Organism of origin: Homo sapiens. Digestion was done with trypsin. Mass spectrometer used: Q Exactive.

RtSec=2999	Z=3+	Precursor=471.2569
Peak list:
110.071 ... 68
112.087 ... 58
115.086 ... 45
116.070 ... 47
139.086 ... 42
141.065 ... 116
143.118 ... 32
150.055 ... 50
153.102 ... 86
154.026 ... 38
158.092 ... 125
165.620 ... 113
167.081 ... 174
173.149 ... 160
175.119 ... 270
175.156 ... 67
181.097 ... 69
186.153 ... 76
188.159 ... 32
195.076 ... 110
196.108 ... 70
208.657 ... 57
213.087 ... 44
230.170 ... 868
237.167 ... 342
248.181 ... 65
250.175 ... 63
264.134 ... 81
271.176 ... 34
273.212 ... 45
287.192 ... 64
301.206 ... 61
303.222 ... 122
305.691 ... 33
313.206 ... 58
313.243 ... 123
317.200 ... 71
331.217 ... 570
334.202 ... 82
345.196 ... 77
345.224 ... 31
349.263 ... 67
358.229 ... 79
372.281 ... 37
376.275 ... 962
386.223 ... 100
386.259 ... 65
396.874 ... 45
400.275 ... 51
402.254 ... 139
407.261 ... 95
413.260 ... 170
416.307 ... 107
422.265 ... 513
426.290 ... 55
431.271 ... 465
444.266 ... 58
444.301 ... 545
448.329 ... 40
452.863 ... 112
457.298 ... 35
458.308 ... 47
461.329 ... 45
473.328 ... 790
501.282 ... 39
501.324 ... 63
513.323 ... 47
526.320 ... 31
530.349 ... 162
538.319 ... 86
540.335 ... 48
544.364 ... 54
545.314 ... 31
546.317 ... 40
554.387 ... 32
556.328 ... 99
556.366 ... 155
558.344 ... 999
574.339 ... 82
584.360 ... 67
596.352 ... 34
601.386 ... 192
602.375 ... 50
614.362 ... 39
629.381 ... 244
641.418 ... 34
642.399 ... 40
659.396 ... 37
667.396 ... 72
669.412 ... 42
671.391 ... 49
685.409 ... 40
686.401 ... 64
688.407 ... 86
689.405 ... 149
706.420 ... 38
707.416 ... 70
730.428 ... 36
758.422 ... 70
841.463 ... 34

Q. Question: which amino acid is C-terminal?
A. That is lysine (K).

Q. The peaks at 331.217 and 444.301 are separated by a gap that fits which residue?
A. The peaks are 113.084 apart, matching leucine or isoleucine (L/I) with residue mass 113.084.

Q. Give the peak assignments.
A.
m/z 376.275: y1
m/z 473.328: y2
m/z 237.167: y2^2
m/z 331.217: b1
m/z 444.301: b2
m/z 558.344: b3
m/z 629.381: b4
m/z 758.422: b5
m/z 556.366: y3-H3PO4
m/z 685.409: y4-H3PO4
m/z 426.290: b2-H2O
m/z 540.335: b3-H2O
m/z 841.463: b6-H3PO4
m/z 303.222: a1
m/z 416.307: a2
m/z 530.349: a3
m/z 601.386: a4
m/z 730.428: a5
m/z 230.170: whole tag

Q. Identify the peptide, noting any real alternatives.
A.
1. [TMT6plex]-TLNAET[Phospho]PK[TMT6plex] (almost certain, 99%)

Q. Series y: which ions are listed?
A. y1 and y2.